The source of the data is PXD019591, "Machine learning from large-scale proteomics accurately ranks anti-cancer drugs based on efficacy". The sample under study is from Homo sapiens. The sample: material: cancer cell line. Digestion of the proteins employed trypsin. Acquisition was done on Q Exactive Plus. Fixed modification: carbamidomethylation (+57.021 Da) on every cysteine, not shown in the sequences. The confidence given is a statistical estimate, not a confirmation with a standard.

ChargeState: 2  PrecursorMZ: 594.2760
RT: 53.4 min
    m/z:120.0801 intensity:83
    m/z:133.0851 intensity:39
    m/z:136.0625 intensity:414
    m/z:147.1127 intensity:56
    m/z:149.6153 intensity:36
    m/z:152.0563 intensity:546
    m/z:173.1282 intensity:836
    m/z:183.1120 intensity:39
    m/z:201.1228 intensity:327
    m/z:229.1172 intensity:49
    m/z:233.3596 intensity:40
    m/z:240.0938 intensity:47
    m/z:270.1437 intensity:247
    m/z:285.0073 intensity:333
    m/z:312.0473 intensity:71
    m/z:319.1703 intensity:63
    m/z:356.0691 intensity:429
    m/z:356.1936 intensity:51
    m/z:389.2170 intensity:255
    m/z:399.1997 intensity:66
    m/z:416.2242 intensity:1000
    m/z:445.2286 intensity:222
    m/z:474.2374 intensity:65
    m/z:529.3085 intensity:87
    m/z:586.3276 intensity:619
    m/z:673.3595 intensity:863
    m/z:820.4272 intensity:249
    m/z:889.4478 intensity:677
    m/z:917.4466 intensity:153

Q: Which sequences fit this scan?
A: SIS(+79.97)FSGLPSGR
Confidence in the match: confident, 99%

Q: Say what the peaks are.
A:
120.0801  Imm-F
173.1282  a(2)
183.1120  b(2)-H2O
201.1228  b(2)
270.1437  b(3)-H3PO4
319.1703  y(3)
399.1997  y(4)-NH3
416.2242  y(4)
445.2286  y(9)-H3PO4++
529.3085  y(5)
586.3276  y(6)
673.3595  y(7)
820.4272  y(8)
889.4478  y(9)-H3PO4

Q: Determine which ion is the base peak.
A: m/z 416.2242 is assigned as y(4), that is, the last 4 residues (PSGR), charge 1+.